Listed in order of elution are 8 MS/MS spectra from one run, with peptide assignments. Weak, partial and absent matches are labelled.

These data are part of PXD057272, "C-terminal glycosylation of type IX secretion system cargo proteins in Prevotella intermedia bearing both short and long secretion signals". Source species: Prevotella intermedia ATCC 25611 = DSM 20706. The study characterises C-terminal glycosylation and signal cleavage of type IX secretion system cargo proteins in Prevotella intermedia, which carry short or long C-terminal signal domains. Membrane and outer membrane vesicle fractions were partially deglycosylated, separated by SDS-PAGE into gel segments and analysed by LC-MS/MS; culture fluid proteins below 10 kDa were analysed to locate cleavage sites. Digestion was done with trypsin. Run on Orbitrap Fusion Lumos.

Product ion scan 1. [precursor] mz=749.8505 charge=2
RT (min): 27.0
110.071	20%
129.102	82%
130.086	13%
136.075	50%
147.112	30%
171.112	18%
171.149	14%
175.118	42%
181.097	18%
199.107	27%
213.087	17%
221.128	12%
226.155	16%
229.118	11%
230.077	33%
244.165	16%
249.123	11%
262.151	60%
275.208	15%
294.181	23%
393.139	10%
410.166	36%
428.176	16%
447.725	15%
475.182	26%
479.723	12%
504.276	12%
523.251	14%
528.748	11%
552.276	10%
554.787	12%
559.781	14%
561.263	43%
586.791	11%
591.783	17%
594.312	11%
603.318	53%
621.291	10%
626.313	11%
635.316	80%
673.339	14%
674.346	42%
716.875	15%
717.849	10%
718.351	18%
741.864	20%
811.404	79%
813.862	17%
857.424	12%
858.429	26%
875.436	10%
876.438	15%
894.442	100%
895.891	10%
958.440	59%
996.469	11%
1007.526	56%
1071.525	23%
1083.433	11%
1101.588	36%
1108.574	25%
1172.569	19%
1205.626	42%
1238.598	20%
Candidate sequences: {"DNPTIM[Oxidation]HLNE[Methyl]ER": 0.45, "DNPTIM[Oxidation]HLNEE[Methyl]R": 0.45}
Same sequence; the site is what is uncertain.
Precursor neutral mass: 1497.686 Da
Fragment matches, assuming the first:
110.07 → imm. H
175.12 → y1
230.08 → b2
410.17 → b4-18
428.18 → b4
447.73 → y7-64^2
479.72 → y7^2
523.25 → b5-18
554.79 → y9-64^2
561.26 → y4
586.79 → y9^2
603.32 → y10-64^2
626.31 → y10-18^2
635.32 → y10^2
674.35 → y5
717.85 → p-64^2
718.35 → p-64^2 13C
811.40 → y6
894.44 → y7-64
958.44 → y7
1007.53 → y8-64
1071.53 → y8
1108.57 → y9-64
1172.57 → y9
1205.63 → y10-64

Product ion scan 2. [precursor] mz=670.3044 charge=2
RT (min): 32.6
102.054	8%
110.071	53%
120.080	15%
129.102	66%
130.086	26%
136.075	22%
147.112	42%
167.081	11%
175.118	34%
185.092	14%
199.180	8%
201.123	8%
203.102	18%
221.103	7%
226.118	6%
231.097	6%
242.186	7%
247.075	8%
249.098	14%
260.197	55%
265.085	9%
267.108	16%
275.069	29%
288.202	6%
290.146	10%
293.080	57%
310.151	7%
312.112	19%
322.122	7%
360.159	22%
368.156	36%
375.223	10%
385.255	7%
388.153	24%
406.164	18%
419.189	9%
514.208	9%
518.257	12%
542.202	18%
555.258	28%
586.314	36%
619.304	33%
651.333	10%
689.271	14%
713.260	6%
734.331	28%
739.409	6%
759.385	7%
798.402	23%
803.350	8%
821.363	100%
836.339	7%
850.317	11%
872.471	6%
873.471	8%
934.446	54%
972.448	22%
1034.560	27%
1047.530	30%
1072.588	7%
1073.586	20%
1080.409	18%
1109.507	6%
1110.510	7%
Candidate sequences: no confident match
Precursor neutral mass: 1338.594 Da

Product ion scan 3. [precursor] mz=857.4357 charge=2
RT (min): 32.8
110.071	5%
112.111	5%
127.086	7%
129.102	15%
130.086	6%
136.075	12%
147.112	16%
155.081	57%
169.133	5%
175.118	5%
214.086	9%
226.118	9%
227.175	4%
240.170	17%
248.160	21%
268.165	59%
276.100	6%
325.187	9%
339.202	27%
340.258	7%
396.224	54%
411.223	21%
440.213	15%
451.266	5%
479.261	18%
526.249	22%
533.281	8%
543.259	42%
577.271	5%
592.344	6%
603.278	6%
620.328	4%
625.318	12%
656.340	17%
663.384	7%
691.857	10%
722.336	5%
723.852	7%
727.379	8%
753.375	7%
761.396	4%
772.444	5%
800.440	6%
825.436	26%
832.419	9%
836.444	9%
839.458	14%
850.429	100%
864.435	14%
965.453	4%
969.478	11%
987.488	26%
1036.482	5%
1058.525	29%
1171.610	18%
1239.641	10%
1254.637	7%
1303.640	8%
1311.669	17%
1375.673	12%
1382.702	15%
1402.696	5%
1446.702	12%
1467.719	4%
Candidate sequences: {"[Delta:H(2)C(2)]-AGIAGM[Oxidation]IAHPQVDYTK": 0.90}
Modifications: an acetaldehyde adduct on the N-terminus and oxidation on M6 | Intensity explained: 89% | Precursor neutral mass: 1712.857 Da
Fragment matches:
110.07 → imm. H
127.09 → a2
129.10 → y1-18
130.09 → y1-17
136.08 → imm. Y
147.11 → y1
155.08 → b2
226.12 → internal PQ
240.17 → a3
248.16 → y2
268.17 → b3
276.10 → internal AGM[Oxidation]
325.19 → internal PQV
339.20 → b4
396.22 → b5
411.22 → y3
440.21 → internal PQVD
479.26 → b6-64
526.25 → y4
543.26 → b6
592.34 → b7-64
603.28 → internal PQVDY
625.32 → y5
656.34 → b7
663.38 → b8-64
691.86 → y13-64^2
723.85 → y13^2
727.38 → b8
753.38 → y6
800.44 → b9-64
825.44 → p-64^2
832.42 → y7-18
836.44 → a9
850.43 → y7
864.44 → b9
969.48 → y8-18
987.49 → y8
1058.53 → y9
1171.61 → y10
1239.64 → b13-64
1254.64 → y11-64
1303.64 → b13
1311.67 → y12-64
1375.67 → y12
1382.70 → y13-64
1446.70 → y13

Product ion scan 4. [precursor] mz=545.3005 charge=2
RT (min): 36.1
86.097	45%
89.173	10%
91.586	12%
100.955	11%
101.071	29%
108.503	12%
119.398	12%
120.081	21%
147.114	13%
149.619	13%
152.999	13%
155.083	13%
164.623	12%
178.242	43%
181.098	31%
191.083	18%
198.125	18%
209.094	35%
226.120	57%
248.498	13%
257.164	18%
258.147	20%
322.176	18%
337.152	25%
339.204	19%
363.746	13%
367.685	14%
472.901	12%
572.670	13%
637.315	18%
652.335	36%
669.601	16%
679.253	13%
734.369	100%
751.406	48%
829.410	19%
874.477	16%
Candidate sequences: {"[Delta:H(2)C(2)]-QAIVTFEQK": 0.85, "something unlisted": 0.15}
Modifications: an acetaldehyde adduct on the N-terminus | Intensity explained: 46% | Precursor neutral mass: 1088.586 Da
Fragment matches:
86.10 → imm. L/I
101.07 → imm. Q
120.08 → imm. F
147.11 → y1
155.08 → b1
198.13 → a2
209.09 → b2-17
226.12 → b2
257.16 → y2-18
258.15 → y2-17
322.18 → b3-17
339.20 → b3
652.34 → y5
751.41 → y6

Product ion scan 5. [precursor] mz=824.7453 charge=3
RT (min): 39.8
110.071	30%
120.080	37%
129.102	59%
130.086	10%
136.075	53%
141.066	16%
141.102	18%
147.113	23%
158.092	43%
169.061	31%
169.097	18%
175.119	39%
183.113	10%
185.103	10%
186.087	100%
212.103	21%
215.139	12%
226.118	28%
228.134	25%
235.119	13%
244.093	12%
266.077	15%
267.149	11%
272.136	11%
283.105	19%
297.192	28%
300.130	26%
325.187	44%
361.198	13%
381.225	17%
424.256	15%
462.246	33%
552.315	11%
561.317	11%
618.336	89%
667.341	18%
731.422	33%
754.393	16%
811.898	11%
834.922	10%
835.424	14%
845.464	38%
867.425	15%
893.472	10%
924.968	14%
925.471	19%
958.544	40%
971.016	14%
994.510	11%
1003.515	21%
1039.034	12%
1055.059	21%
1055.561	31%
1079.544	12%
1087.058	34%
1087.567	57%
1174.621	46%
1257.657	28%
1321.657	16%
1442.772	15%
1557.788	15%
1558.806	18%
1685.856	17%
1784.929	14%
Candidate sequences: {"NANPAGVVQDK[Carbamidomethyl]M[Oxidation]SELNIGVTWR": 0.65, "something unlisted": 0.35}
Precursor neutral mass: 2471.214 Da
Fragment matches:
141.10 → internal PA-28
158.09 → a2
169.06 → b2-17
169.10 → internal PA
175.12 → y1
186.09 → b2
212.10 → internal NP
226.12 → internal PAG
228.13 → internal VQ
244.09 → internal QD
272.14 → a3
283.11 → b3-17
300.13 → b3
325.19 → internal PAGV
361.20 → y2
424.26 → internal PAGVV
462.25 → y3
552.32 → internal PAGVVQ
561.32 → y4
618.34 → y5
731.42 → y6
845.46 → y7
924.97 → y15^2
925.47 → y15^2 13C
958.54 → y8
1055.06 → y19-64^2
1055.56 → y19-64^2 13C
1087.06 → y19^2
1087.57 → y19^2 13C
1174.62 → y10
1257.66 → y11-64
1321.66 → y11
1442.77 → y12-64
1685.86 → y14-64
1784.93 → y15-64

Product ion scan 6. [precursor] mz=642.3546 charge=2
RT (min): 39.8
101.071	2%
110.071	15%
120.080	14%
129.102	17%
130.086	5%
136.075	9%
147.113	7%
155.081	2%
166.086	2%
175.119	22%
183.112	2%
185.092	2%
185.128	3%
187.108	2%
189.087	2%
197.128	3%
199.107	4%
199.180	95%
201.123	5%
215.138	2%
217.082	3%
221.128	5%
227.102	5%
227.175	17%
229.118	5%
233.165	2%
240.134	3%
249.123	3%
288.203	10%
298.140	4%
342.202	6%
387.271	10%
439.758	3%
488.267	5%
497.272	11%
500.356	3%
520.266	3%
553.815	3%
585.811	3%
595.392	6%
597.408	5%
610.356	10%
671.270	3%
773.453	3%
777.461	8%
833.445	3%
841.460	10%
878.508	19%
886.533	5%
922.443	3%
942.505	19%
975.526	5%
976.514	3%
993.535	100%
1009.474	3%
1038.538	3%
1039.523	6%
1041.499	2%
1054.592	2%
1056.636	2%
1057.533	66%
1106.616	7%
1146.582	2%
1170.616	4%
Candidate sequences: {"LIDTD[Dehydrated]M[Oxidation]PIVIR": 0.90}
Modifications: dehydration on D5 and oxidation on M6 | Intensity explained: 72% | Precursor neutral mass: 1282.695 Da
Fragment matches:
175.12 → y1
189.09 → internal DT-28
199.18 → a2
201.12 → internal ID-28
217.08 → internal DT
227.18 → b2
229.12 → internal ID
288.20 → y2
342.20 → b3
387.27 → y3
500.36 → y4
520.27 → y9-18^2
553.82 → y10-64^2
585.81 → y10^2
597.41 → y5
610.36 → p-64^2
777.46 → y7-64
833.45 → b8-64
841.46 → y7
878.51 → y8-64
942.51 → y8
993.54 → y9-64
1039.52 → y9-18
1057.53 → y9
1106.62 → y10-64
1170.62 → y10

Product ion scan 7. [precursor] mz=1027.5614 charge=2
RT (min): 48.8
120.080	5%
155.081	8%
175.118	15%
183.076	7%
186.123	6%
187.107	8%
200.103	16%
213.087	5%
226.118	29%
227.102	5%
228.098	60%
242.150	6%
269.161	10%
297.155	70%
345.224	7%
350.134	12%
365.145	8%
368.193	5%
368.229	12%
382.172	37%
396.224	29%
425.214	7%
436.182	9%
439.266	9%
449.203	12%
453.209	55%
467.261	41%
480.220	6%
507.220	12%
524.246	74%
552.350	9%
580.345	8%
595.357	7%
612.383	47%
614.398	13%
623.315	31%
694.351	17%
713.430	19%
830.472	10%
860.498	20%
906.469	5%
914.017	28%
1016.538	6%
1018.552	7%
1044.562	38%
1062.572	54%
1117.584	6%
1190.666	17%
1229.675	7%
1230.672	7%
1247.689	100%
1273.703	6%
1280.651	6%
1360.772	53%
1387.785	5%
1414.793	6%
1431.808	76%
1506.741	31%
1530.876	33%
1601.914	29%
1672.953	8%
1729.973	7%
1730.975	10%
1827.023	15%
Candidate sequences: {"SNPGAAVAIGK[Acetyl]WFTPGLGLR": 0.30, "[Acetyl]-SNPGAAVAIGKWFTPGLGLR": 0.10, "something unlisted": 0.60}
Same sequence; the site is what is uncertain.
Precursor neutral mass: 2053.108 Da
Fragment matches, assuming the first:
120.08 → imm. F
175.12 → y1
345.22 → y3
480.22 → b6-18
595.36 → y6-17
612.38 → y6
713.43 → y7
860.50 → y8
1018.55 → p-18^2
1273.70 → y11

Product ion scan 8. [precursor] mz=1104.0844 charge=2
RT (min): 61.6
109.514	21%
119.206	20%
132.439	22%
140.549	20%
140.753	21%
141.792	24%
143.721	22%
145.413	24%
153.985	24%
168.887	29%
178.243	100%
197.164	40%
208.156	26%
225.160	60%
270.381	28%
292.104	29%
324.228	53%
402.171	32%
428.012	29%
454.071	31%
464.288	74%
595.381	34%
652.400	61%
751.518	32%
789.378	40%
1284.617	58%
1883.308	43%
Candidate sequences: {"[Delta:H(2)C(2)]-VVVTGLGAVTPLGNNPEETWK": 0.40, "something unlisted": 0.60}
Precursor neutral mass: 2206.154 Da
Fragment matches:
197.16 → a2
225.16 → b2
324.23 → b3
464.29 → b5-18
595.38 → b6
652.40 → b7
789.38 → y6
1284.62 → y11